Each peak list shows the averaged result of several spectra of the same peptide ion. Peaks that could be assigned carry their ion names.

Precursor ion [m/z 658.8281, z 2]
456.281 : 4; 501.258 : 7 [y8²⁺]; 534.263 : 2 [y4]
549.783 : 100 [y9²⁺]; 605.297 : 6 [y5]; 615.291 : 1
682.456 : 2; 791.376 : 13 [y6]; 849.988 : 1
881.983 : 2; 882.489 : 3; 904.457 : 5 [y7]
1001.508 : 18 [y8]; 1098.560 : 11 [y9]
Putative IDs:
1) SMPPIWAEVMR, 99%
Modifications: none
Matched intensity: 93%
Bond coverage: 6 of 10
Stretches of unproven order: S1-M2, E8-R11

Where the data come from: Sampled organism(s): Zea mays. Fragmentation: CID.